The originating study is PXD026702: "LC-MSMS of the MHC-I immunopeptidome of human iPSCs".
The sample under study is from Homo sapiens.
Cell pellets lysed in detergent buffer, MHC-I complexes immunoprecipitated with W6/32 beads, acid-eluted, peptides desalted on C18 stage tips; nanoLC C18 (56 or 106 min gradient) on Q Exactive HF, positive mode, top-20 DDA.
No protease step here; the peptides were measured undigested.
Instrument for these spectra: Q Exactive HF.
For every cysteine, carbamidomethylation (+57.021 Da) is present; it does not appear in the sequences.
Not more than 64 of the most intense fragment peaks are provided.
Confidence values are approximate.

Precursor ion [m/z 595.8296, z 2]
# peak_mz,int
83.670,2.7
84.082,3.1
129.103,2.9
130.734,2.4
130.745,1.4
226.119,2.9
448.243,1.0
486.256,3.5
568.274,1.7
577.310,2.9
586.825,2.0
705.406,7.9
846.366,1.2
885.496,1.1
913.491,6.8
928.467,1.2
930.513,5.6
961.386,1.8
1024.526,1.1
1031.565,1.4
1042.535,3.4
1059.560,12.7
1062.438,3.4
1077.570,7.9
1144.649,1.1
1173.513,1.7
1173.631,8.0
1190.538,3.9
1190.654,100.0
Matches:
1. RKYEKPQEL 99%
PTMs: none
Formula: C53H87N15O16
Monoisotopic mass: 1189.6455 Da
Precursor error: -0.7 ppm
Explained intensity: 76%
Bond coverage: 4 of 8
Organism: Homo sapiens
Residues the ladder does not order: R1-E4, P6-Q7
Annotation:
* 486.256 = y4
* 577.310 = b4
* 705.406 = b5
* 930.513 = b7
* 1059.560 = b8
* 913.491 = b7-NH3
* 1042.535 = b8-NH3
* 1031.565 = a8
* 586.825 = precursor-H2O²⁺
* 1190.654 = precursor
* 84.082 = K-NH3 immonium
Probable second peptide in the scan: KTDYDTREY (2+), giving y4 568.274, y6 846.366, y7 961.386, y8 1062.438